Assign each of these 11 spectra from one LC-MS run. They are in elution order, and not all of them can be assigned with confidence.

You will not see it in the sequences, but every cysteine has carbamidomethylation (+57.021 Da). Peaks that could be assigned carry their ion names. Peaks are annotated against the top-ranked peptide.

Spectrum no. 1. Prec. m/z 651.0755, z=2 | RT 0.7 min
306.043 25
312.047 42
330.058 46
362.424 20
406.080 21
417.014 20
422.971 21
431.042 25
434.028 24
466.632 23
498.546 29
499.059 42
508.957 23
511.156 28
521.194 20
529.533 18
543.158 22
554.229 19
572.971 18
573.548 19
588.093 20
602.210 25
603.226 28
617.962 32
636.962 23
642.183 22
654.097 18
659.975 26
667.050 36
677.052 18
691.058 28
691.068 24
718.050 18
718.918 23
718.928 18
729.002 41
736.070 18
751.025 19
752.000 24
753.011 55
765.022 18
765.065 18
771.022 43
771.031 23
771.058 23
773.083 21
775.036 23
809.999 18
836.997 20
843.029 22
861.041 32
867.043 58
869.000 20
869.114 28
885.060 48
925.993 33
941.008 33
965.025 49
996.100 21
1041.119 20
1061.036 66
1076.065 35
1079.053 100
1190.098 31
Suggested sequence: unidentified

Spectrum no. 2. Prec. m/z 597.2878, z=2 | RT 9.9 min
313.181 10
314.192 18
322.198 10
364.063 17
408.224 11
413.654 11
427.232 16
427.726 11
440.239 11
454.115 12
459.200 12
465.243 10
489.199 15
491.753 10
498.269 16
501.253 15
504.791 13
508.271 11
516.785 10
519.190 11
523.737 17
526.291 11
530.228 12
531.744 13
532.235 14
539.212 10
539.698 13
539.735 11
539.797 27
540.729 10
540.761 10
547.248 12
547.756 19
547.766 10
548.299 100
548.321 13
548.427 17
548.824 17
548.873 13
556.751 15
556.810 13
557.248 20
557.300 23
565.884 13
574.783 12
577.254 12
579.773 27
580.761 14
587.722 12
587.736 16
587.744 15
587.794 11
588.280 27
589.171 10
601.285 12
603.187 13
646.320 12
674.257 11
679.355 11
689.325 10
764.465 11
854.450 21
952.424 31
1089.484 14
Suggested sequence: no peptide assigned

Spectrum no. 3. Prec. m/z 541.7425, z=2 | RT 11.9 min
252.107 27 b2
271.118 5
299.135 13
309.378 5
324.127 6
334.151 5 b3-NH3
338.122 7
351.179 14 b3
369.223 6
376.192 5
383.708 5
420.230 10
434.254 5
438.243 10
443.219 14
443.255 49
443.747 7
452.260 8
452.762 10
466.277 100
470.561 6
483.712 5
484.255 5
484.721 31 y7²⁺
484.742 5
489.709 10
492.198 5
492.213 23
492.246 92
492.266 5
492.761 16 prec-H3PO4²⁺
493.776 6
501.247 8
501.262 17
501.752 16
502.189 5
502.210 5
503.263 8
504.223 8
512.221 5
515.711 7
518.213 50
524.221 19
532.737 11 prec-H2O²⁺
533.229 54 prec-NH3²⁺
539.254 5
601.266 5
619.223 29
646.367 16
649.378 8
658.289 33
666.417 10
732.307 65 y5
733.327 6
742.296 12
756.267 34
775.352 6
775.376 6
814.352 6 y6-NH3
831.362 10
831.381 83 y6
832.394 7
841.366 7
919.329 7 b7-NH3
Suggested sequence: NHVY(ph)GERK, 0.45

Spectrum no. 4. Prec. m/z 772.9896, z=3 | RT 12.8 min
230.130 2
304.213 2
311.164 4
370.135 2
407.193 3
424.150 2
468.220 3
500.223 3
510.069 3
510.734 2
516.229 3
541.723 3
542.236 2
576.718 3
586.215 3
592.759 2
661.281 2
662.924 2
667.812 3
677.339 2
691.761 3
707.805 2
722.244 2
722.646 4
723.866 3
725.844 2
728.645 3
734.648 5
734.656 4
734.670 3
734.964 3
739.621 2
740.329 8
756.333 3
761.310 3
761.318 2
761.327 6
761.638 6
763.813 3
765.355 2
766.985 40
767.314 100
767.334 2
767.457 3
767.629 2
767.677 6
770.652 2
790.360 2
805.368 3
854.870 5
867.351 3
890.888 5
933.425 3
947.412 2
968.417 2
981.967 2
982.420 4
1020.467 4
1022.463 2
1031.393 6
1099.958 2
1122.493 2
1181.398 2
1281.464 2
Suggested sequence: unknown

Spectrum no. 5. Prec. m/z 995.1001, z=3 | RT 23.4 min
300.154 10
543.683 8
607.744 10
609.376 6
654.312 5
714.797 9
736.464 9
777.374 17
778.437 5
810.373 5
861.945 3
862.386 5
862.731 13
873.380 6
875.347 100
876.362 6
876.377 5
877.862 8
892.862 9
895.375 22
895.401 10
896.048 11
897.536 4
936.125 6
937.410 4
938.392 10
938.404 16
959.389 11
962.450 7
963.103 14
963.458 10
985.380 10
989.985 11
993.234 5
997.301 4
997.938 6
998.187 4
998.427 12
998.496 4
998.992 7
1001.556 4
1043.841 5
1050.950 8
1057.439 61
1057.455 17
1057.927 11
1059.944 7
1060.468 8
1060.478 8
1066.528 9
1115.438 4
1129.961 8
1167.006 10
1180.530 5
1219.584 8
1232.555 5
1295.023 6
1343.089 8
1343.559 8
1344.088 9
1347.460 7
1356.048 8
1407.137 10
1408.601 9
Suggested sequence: unknown

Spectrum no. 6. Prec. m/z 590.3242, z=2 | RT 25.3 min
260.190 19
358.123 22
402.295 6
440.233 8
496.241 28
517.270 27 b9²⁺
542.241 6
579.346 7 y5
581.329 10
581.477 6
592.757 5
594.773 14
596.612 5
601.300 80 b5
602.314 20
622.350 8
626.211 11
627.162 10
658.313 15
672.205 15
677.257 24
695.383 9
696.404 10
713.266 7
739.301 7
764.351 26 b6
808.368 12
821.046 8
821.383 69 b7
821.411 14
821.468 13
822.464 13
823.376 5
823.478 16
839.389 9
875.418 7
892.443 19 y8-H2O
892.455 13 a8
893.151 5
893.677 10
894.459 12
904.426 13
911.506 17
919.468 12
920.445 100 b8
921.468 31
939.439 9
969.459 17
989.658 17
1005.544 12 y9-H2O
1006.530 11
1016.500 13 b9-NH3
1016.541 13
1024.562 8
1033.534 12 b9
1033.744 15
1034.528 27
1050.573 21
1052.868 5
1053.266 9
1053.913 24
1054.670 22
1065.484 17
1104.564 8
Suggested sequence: RLSEDYGVLK, 0.70

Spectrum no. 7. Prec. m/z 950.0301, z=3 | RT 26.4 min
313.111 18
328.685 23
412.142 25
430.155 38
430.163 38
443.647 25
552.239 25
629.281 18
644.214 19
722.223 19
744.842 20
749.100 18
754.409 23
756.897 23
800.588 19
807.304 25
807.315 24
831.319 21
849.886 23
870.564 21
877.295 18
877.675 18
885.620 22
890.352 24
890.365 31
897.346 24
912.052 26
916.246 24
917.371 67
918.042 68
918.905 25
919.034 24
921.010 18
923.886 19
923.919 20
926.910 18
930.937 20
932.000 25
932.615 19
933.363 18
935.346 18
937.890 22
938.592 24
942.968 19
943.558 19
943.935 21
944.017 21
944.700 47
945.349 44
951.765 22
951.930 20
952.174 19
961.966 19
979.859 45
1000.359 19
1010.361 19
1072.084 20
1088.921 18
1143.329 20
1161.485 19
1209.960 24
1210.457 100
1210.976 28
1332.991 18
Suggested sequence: unknown

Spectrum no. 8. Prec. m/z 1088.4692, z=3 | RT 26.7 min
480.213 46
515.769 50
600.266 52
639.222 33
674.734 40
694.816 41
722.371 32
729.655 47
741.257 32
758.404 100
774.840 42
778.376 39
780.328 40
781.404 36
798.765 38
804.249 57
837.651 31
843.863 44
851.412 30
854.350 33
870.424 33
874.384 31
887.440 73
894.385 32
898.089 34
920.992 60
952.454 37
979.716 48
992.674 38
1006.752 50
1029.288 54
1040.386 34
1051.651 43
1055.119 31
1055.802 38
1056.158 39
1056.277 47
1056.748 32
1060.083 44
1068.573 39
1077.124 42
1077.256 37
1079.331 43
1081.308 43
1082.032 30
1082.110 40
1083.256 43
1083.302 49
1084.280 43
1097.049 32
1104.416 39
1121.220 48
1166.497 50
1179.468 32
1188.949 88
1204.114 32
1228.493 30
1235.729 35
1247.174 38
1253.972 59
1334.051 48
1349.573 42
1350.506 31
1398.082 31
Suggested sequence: not identified

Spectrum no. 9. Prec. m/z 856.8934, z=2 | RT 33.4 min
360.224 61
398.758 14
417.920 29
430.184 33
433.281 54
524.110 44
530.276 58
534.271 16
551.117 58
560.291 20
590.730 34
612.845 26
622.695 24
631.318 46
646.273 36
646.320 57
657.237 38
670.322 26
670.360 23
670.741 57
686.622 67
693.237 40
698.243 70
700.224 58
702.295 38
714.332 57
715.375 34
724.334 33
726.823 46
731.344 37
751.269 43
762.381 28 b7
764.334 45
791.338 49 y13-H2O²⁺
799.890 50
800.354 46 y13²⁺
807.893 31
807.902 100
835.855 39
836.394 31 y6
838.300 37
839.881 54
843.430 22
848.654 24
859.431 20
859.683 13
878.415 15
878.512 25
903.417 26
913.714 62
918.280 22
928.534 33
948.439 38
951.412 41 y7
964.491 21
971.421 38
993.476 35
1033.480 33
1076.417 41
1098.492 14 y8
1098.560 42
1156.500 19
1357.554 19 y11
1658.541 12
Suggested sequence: ILEDSGFDEQQEFR, 0.85
Mods: none
Chemical formula: C74H109N19O28
Bond coverage: 5 of 13
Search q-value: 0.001
Taxon: Homo sapiens

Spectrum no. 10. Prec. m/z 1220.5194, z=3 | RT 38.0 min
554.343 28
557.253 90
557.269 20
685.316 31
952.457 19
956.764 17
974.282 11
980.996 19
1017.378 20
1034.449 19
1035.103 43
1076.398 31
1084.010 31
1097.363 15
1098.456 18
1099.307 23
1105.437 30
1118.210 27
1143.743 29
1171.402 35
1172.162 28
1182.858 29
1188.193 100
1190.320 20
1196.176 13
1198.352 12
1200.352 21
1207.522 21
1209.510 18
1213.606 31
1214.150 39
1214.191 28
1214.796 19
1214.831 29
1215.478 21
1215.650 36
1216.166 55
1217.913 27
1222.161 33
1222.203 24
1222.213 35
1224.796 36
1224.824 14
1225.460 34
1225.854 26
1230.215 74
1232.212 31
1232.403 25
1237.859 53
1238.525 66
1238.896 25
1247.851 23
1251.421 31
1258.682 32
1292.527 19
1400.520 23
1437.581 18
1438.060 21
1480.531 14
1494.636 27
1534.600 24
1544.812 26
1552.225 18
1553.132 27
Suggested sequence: no confident match

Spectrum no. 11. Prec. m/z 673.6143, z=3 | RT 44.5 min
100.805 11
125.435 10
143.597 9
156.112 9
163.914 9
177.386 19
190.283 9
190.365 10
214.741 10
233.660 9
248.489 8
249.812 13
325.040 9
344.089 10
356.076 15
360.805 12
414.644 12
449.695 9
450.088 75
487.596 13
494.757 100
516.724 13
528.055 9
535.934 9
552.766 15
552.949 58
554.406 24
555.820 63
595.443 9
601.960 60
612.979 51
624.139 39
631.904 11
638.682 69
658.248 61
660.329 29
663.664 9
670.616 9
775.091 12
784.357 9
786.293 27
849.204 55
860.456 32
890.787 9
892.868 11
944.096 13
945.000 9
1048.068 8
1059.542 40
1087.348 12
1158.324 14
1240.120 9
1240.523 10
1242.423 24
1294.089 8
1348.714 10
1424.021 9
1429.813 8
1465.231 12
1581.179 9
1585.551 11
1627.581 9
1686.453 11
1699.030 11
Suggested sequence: unidentified

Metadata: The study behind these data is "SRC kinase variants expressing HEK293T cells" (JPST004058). The analysed material came from Homo sapiens. The sample: strain: HEK293T; material: cell lysate; extract: TiO2 phosphopeptide enrichment. The enzyme used for digestion was trypsin.